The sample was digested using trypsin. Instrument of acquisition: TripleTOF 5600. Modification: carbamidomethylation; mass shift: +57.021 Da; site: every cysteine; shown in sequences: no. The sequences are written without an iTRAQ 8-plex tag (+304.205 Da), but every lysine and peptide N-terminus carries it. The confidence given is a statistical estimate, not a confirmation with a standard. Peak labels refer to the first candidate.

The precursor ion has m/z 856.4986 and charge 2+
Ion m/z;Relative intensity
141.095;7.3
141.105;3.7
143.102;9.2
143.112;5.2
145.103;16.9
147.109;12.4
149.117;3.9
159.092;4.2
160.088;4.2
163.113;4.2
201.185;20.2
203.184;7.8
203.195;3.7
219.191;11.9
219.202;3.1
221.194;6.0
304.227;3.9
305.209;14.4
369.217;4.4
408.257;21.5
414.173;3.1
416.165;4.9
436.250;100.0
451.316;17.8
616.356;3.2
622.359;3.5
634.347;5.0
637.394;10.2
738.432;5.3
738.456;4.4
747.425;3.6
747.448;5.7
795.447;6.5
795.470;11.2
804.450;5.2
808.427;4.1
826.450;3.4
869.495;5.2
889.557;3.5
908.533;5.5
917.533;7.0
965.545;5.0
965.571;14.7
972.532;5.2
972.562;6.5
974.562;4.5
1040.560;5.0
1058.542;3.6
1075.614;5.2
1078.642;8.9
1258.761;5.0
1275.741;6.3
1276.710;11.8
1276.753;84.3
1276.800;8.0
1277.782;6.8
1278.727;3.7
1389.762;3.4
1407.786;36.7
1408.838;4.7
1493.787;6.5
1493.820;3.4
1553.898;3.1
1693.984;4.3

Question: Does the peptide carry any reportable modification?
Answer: No modifications to list.

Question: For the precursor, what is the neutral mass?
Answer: Taking the proton mass 1.00728 off the m/z and then multiplying by 2 gives 1710.983 Da.

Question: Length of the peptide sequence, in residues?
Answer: A total of 10 residues.

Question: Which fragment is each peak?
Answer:
| m/z | ion |
|---|---|
| 451.316 | y1 |
| 637.394 | y2 |
| 738.456 | y3 |
| 795.470 | y4 |
| 908.533 | y5 |
| 965.571 | y6 |
| 1078.642 | y7 |
| 1276.753 | y9 |
| 436.250 | b1 |
| 634.347 | b3 |
| 747.448 | b4 |
| 804.450 | b5 |
| 917.533 | b6 |
| 974.562 | b7 |
| 1075.614 | b8 |
| 1258.761 | y9-H2O |
| 408.257 | a1 |
| 159.092 | immonium W |
| 305.209 | tag ion |

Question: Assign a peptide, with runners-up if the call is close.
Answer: MPTLGLGTWK, firm

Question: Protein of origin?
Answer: Aldo-keto reductase family 1 member B1 (Akr1b1, P45376), residues 13 to 22.

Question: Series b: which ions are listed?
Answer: b1, b3, b4, b5, b6, b7 and b8.

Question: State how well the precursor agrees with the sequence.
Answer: Compared with the calculated m/z (856.5049), the error amounts to -7.3 ppm.

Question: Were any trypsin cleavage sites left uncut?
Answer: Missed sites: 0.